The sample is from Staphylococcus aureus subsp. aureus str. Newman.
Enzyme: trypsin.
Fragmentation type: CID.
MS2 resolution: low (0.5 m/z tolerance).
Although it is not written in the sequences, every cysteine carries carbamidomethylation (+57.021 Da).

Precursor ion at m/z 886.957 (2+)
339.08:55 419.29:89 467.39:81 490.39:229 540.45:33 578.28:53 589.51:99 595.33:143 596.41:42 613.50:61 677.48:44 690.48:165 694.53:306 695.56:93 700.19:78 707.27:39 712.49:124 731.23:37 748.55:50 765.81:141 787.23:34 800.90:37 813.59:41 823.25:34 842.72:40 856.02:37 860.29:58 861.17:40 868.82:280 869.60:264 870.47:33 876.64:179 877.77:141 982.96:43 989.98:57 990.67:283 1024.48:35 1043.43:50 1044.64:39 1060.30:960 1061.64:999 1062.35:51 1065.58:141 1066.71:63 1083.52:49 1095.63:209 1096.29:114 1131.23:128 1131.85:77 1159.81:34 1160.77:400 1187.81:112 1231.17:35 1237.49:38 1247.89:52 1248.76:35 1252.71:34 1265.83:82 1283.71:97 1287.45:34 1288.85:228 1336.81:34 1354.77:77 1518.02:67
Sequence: ELNQQVANWTVAYTK[Label:13C(6)15N(2)] (confidence 99%)
PTMs: a heavy SILAC label on K15; Calculated mass: 1771.8984 Da; Share of listed intensity explained: 51%; Bond coverage: 9 of 14; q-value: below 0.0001; Protein match: Ferritin/DPS domain-containing protein (NWMN_2043, A0A0H3KI14); Position in protein: 10-24; Organism: Staphylococcus aureus; Neutral mass: 1771.899 Da; Stretches of unproven order: E1-Q4, Y13-K15
Annotated peaks:
- y3, 419.29
- b4-H2O, 467.39
- y4, 490.39
- y5, 589.51
- b5-H2O, 595.33
- b5, 613.50
- y6, 690.48
- b6-H2O, 694.53
- b6-H2O isotope, 695.56
- b6, 712.49
- y14-H2O(2+), 813.59
- y7, 876.64
- y8, 990.67
- y9, 1061.64
- b9-H2O, 1065.58
- b9, 1083.52
- y10, 1160.77
- b11-H2O, 1265.83
- b11, 1283.71
- y11, 1288.85
- b12-H2O, 1336.81
- b12, 1354.77